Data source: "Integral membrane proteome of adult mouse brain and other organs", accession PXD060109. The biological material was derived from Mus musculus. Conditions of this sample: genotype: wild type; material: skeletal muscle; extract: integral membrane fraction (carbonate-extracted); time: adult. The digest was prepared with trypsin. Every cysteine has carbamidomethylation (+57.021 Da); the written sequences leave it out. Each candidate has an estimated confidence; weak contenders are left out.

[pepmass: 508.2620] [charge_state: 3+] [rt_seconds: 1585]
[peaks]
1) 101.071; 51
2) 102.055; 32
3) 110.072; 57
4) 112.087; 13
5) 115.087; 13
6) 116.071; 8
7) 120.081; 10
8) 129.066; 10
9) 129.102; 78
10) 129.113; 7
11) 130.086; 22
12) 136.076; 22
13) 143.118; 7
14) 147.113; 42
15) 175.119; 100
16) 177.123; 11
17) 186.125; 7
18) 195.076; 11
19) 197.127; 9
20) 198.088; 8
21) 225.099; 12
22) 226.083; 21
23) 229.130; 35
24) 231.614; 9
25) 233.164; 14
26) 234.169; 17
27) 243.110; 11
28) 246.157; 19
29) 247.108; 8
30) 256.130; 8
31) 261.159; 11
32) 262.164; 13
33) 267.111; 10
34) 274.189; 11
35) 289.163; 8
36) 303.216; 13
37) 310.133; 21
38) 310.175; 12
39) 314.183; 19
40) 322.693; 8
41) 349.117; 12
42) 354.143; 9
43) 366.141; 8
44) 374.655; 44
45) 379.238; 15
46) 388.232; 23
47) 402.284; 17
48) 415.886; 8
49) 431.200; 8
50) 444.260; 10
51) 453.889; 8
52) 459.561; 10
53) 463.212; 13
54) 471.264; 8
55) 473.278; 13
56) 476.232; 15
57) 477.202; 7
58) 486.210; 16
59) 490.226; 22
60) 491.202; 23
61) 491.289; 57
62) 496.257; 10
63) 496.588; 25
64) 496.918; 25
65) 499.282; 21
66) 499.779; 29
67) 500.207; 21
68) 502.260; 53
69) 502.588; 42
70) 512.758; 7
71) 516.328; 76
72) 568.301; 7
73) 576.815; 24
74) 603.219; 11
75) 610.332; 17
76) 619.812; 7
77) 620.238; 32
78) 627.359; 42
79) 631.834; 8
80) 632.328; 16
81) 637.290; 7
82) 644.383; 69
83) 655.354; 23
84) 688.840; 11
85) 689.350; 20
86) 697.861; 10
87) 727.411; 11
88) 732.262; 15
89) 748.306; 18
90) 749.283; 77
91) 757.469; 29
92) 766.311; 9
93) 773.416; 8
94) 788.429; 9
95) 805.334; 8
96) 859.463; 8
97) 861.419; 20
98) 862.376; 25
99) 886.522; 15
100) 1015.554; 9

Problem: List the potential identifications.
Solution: QNQHEELQNVRK
Reliability: 99%

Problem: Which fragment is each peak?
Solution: 101.07 is a1, 102.06 is E immonium, 110.07 is H immonium, 112.09 is R-NH3 immonium, 129.10 is y1-H2O, 129.11 is R immonium, 130.09 is y1-NH3, 147.11 is y1, 225.10 is b2-H2O, 226.08 is b2-NH3, 243.11 is b2, 267.11 is internal HE, 303.22 is y2, 310.13 is b5-H2O 2+, 314.18 is y5-NH3 2+, 322.69 is y5 2+, 354.14 is b3-NH3, 374.66 is b6-H2O 2+, 379.24 is y6 2+, 402.28 is y3, 431.20 is b7-H2O 2+, 491.20 is b4-NH3, 499.28 is y8-H2O 2+, 502.26 is precursor-H2O 3+, 502.59 is precursor-NH3 3+, 516.33 is y4, 568.30 is y9-NH3 2+, 576.82 is y9 2+, 620.24 is b5-NH3, 627.36 is y5-NH3, 631.83 is y10-H2O 2+, 632.33 is y10-NH3 2+, 644.38 is y5, 688.84 is b11 2+, 689.35 is y11-NH3 2+, 697.86 is y11 2+, 748.31 is b6-H2O, 749.28 is b6-NH3, 757.47 is y6, 766.31 is b6, 862.38 is b7-NH3, 886.52 is y7, 1015.55 is y8

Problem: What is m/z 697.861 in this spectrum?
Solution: The peak at m/z 697.861 comes from y11 2+, that is, the last 11 residues (NQHEELQNVRK), charge 2+.

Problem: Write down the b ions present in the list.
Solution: b2, b6 and b11.

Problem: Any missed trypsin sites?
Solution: Count: 1. Location: after R11.

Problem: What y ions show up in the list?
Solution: y1, y2, y3, y4, y5, y6, y7, y8, y9 and y11.